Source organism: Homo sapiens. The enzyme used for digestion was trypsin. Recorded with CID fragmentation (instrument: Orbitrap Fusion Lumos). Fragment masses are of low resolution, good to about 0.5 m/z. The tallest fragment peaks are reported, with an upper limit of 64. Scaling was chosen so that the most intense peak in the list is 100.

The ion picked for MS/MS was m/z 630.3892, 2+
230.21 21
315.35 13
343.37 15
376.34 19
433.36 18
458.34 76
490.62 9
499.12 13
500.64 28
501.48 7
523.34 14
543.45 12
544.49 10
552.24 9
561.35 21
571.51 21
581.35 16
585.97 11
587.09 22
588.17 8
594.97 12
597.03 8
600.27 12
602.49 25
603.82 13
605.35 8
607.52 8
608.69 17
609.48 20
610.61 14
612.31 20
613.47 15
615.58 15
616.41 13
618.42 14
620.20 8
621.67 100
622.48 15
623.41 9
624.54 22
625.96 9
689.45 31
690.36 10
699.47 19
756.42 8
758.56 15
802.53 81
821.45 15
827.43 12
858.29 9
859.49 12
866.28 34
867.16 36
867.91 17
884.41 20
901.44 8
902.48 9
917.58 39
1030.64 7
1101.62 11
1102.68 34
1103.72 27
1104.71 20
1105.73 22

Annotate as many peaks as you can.
y(1): 376.34
y(2): 433.36
y(3): 561.35
y(5): 689.45
y(6): 802.53
y(7): 917.58
b(1): 343.37
b(2): 458.34
b(3): 571.51
b(5): 699.47
b(6): 827.43
b(7): 884.41
a(1): 315.35
a(3): 543.45
prec-H2O²⁺: 621.67
y(5) M+1: 690.36

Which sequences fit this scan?
(tmt)-LDLGAQGK(tmt)
Estimated confidence: very high

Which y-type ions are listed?
y1, y2, y3, y5, y6 and y7.

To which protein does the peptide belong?
E3 SUMO-protein ligase CBX4 (CBX4, O00257), residues 107 to 114.

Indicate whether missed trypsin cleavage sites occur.
It has none.